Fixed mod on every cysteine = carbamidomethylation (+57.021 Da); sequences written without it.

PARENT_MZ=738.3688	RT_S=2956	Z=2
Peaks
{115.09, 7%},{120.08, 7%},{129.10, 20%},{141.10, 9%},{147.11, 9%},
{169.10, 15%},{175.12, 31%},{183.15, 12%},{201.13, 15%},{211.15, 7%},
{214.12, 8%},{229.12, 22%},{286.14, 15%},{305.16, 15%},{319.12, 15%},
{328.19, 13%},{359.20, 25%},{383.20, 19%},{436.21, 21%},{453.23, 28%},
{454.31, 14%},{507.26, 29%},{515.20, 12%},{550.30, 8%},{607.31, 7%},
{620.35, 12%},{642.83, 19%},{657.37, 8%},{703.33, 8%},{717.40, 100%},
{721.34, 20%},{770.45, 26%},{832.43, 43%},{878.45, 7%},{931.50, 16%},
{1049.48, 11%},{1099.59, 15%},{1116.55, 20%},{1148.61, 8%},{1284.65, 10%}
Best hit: DIVVSM(+15.99)DDMPPLK (50%) / DIVVSMDDM(+15.99)PPLK (40%)
Too few site-determining ions to place the modification firmly.
Protein: DNA-binding protein (BTBSAS_100025, A0A291BV87)
Residues: 104-116
Precursor neutral mass: 1474.723 Da
Interpreted peaks, taking the likeliest candidate: 129.10 [y1-H2O] | 147.11 [y1] | 201.13 [a2] | 229.12 [b2] | 328.19 [b3] | 454.31 [y4] | 1049.48 [y9]

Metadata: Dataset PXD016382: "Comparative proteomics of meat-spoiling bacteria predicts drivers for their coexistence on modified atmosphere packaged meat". Recorded for this sample: material: bacterial cells; medium: meat simulation medium; time: exponential growth phase. Proteolytic enzyme: trypsin. Spectra were acquired by HCD fragmentation; the instrument was Q Exactive HF-X.